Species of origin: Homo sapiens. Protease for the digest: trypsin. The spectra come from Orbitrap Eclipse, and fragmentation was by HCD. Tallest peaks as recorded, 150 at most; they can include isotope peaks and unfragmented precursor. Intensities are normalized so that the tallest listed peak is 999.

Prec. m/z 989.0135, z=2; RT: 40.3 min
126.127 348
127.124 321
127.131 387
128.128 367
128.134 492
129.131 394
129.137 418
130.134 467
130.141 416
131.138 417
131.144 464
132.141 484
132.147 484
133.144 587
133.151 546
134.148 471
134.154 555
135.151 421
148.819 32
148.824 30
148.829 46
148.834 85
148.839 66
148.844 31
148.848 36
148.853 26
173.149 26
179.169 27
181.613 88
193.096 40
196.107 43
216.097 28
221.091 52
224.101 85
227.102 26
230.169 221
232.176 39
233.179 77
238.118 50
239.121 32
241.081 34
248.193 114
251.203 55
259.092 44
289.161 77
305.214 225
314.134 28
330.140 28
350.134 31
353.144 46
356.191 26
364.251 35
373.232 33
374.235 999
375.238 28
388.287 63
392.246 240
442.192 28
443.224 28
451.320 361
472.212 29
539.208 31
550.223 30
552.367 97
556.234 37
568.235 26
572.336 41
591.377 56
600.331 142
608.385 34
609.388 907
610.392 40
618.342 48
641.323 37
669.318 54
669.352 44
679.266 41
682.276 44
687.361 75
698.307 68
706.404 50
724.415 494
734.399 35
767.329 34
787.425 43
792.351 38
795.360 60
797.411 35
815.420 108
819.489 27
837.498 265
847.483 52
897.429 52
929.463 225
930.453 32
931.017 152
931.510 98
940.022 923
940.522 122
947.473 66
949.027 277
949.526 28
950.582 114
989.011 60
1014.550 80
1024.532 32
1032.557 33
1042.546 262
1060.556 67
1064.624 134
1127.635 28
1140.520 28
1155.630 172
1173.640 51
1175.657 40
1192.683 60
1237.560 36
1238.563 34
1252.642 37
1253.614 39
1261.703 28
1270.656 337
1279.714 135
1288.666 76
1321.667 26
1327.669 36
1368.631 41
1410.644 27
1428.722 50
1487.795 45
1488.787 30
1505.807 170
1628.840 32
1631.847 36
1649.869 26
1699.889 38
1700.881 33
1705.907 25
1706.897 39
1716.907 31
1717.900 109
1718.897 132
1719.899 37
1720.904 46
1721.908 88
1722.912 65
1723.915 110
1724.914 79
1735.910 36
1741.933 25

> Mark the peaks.
reporter = 126.127, reporter = 127.124, reporter = 127.131, reporter = 128.128, reporter = 128.134, reporter = 129.131, reporter = 129.137, reporter = 130.134, reporter = 130.141, reporter = 131.138, reporter = 131.144, reporter = 132.141, reporter = 132.147, reporter = 133.144, reporter = 133.151, reporter = 134.148, reporter = 134.154, reporter = 135.151, internal SQ = 216.097, internal PE = 227.102, tag ion = 305.214, internal PES = 314.134, internal SQN = 330.140, internal QNL = 356.191, internal PESQ = 442.192, internal SQNL = 443.224, y1 = 451.320, b1 = 472.212, y2 = 552.367, internal PESQN = 556.234, y3-H2O = 591.377, b3-H3PO4 = 600.331, y3 = 609.388, y3 13C = 610.392, internal PESQNL = 669.318, b4-H3PO4 = 687.361, b3 = 698.307, y4-H2O = 706.404, y4 = 724.415, b4-H2O = 767.329, b5-H3PO4 = 815.420, y5-H2O = 819.489, y5 = 837.498, b6-H3PO4 = 929.463, precursor-H3PO4++ = 940.022, precursor-H3PO4++ 13C = 940.522, y6 = 950.582, precursor++ = 989.011, b7-H3PO4 = 1042.546, y7 = 1064.624, b7 = 1140.520, b8-H3PO4 = 1155.630, y8-NH3 = 1175.657, y8 = 1192.683, b8 = 1253.614, y9-H2O = 1261.703, b9-H3PO4 = 1270.656, y9 = 1279.714, b10-H3PO4 = 1327.669, b9 = 1368.631, b11-H3PO4 = 1428.722, y11-H2O = 1487.795, y11-H2O 13C = 1488.787, y11 = 1505.807

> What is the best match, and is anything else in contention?
[+304.2071]-S[+79.9663]PESQNLIDGTK[+304.2071]
Estimated confidence: almost certain, 99%
Next best: -